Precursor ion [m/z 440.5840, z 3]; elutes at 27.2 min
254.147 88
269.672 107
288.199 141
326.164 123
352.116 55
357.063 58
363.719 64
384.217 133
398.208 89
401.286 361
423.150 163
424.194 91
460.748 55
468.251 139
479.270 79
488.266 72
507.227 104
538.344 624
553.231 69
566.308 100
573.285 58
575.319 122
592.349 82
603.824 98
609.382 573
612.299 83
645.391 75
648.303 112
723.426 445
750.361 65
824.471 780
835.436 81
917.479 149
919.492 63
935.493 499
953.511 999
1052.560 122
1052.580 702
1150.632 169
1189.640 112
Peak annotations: 288.199 (y2) | 401.286 (y3) | 538.344 (y4) | 269.672 (y4²⁺) | 609.382 (y5) | 723.426 (y6) | 824.471 (y7) | 953.511 (y8) | 1052.580 (y9) | 575.319 (y10²⁺) | 603.824 (y11²⁺) | 592.349 (y5-NH3) | 935.493 (y8-H2O) | 468.251 (y8-H2O²⁺) | 566.308 (y10-H2O²⁺) | 1189.640 (y11-NH3) | 254.147 (int GPV) | 424.194 (int TNAH) | 612.299 (int PVETNA)
Assignment: LGPVETNAHLLR
Conf.: almost certain
Alternatives: none close
Modifications: none; Elemental formula: C58H98N18O17; Explained intensity: 76%; Backbone bonds with an ion: 10 of 11; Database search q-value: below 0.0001; Protein match: Glyceraldehyde 3-phosphate dehydrogenase (CCNA_03358, A0A0H3CEP3); Observed mass: 1318.730 Da; Termini: one end was not made by the enzyme; Order not fixed by the main ion series: L11-R12

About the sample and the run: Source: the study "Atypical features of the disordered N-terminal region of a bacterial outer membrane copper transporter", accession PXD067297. Taxonomy: Caulobacter vibrioides NA1000. Caulobacter vibrioides strains with mutated or truncated PcoB (outer membrane copper transporter) and PcoA were compared by proteomics of periplasmic/outer membrane fractions. The study asks how the PcoB N-terminal domain affects PcoA and PcoB abundance and stability. The sample: strain: NA1000; medium: PYE. Proteins were digested with trypsin. Mass spectrometer used: timsTOF Pro.